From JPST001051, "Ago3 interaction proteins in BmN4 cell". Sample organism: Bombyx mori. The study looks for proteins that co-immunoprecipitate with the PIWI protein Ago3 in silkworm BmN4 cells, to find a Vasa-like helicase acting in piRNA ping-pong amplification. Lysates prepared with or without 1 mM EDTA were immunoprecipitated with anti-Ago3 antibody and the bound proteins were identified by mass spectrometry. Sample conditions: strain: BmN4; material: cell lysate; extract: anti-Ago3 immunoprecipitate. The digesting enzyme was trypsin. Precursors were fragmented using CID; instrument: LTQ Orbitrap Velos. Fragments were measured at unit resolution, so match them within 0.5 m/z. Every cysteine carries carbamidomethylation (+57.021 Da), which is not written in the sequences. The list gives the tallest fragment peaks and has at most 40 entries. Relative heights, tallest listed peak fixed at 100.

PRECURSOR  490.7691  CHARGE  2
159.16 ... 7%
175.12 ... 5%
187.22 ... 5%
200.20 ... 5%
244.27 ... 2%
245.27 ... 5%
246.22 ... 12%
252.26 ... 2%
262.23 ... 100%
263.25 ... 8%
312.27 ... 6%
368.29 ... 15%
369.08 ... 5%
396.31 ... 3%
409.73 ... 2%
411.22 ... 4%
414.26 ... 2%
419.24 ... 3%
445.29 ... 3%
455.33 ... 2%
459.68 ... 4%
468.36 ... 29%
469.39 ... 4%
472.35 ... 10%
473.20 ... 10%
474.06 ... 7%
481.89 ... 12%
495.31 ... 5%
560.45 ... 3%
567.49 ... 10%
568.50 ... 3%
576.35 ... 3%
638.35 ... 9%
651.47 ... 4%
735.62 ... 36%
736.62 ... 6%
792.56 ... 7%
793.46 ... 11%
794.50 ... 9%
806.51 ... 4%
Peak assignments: 175.12 y1+ +R | 312.27 y2+ +H | 411.22 y3+ +V | 468.36 y4+ +G | 567.49 y5+ +V | 638.35 y6+ +A | 735.62 y7+ +P | 368.29 y7++ | 246.22 b3+ +SGT | 414.26 b5+ +PA | 806.51 b9+ | 396.31 b5-H2O+ | 495.31 b6-H2O+ | 651.47 b8-H2O+ | 481.89 p-H2O++ | 469.39 y4+ M+1 | 568.50 y5+ M+1 | 736.62 y7+ M+1
Candidate sequences:
#1 SGTPAVGVHR (confidence 99%)
Modifications: none
Calculated monoisotopic mass: 979.5199 Da
Mass error: +3.8 ppm
Matched intensity: 44%
Bond coverage: 7 of 9
Measured neutral mass: 979.524 Da